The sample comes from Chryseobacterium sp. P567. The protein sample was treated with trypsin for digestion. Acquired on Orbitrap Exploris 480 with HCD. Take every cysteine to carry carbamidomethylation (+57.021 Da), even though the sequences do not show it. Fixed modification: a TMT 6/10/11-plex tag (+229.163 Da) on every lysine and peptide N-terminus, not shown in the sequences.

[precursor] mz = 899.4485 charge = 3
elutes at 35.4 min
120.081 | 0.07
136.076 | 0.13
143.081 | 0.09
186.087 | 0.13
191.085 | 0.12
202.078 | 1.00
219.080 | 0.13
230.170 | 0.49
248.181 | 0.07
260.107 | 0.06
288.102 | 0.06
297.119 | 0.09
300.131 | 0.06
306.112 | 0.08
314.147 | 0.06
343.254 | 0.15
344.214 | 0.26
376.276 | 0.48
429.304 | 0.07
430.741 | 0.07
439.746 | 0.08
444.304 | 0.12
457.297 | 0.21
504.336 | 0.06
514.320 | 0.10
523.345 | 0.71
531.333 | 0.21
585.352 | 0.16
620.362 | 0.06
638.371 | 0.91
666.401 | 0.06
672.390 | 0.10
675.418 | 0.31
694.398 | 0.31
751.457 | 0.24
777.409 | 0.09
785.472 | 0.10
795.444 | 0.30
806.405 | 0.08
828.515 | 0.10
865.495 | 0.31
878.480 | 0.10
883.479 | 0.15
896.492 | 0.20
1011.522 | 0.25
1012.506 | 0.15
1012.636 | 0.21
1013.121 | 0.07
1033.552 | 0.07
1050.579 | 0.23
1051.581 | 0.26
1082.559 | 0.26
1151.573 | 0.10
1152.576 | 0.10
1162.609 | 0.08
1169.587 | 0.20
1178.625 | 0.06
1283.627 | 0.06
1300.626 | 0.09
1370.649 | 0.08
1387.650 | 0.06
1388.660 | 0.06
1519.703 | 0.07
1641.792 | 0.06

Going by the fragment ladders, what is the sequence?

Precursor m/z 899.4485 at 3+ works out to 2695.324 Da neutral mass.

y ions read from the C-terminal end; the starting point is water plus a proton (19.018):
y1 376.276: +357.258 = K(+229.16)
y2 523.345: +147.069 = F
y3 638.371: +115.026 = D
y4 751.457: +113.086 = L/I
y5 865.495: +114.038 = N
y7 1050.579: +185.084 = a gap that fits A + N, or G + Q (order open)
y8 1178.625: +128.046 = Q
Step from the last y ion to MH+: 1517.71 = a gap, not read here

The b series goes from the N-terminus, and its starting value is a proton (1.007):
b1 343.254: +342.247 = L/I with the terminal +229.16
b2 444.304: +101.050 = T
b3 531.333: +87.029 = S
b4 694.398: +163.065 = Y
b5 795.444: +101.046 = T
b6 896.492: +101.048 = T
b7 1011.522: +115.030 = tentatively D
b8 1082.559: +71.037 = A
b9 1169.587: +87.028 = S
b10 1300.626: +131.039 = M
b11 1387.650: +87.024 = S

Given the precursor mass, the b ion at 1387.650 and the y ion at 1178.625 break bonds that are 131.06 apart: M

These singly charged ions give only part of the sequence: LTSYTT[115.030 Da]ASMSMQ[185.084 Da]NLDFK. L stands for leucine or isoleucine, which have the same mass.

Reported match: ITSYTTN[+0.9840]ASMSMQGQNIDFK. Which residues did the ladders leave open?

115.030: N[+0.9840], 115.027 by calculation
185.084: GQ, 185.080 by calculation
Calculated mass 2695.324 Da; observed 2695.324 Da.

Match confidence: high
Ions assigned:
y1	376.276
y2	523.345
y3	638.371
y4	751.457
y5	865.495
y7	1050.579
y8	1178.625
b1	343.254
b2	444.304
b3	531.333
b4	694.398
b5	795.444
b6	896.492
b7	1011.522
b8	1082.559
b9	1169.587
b10	1300.626
b11	1387.650
y3-H2O	620.362
y7-NH3	1033.552
b6-H2O	878.480
b9-H2O	1151.573
a4	666.401
internal QG	186.087
internal SM-CO	191.085
internal SM	219.080
internal MQ	260.107
internal SMS-H2O	288.102
internal GQN	300.131
internal SMS	306.112
internal QGQ	314.147
imm. F	120.081
imm. Y	136.076
tag ion	230.170
y7 13C	1051.581
b9-H2O 13C	1152.576
b11 13C	1388.660